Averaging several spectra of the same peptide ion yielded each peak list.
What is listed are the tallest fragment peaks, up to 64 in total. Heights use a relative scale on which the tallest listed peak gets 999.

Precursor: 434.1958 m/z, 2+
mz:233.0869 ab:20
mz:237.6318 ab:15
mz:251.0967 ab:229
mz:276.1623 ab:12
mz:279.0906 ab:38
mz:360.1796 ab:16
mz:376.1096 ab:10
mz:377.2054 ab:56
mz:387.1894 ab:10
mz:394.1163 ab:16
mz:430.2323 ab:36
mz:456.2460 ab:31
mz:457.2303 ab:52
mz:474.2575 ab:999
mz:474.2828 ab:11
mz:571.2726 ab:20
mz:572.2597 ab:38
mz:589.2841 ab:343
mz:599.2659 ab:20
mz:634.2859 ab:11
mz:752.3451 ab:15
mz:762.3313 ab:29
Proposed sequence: DYDPTTR (prob. 99%)
PTMs: none
Elemental formula: C36H54N10O15
Theoretical neutral mass: 866.3770 Da
Matched intensity: 93%
From protein: Photosystem I P700 chlorophyll a apoprotein A1 (psaA, P04966)
Protein's organism: Zea mays
Residues the ladder does not order: T6-R7
Labelled peaks:
mz,ion
276.1623,y2
377.2054,y3
474.2575,y4
237.6318,y4^2
589.2841,y5
752.3451,y6
279.0906,b2
394.1163,b3
360.1796,y3-NH3
456.2460,y4-H2O
457.2303,y4-NH3
571.2726,y5-H2O
572.2597,y5-NH3
376.1096,b3-H2O
251.0967,a2

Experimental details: The biological material was derived from Zea mays. Fragmentation was carried out by CID.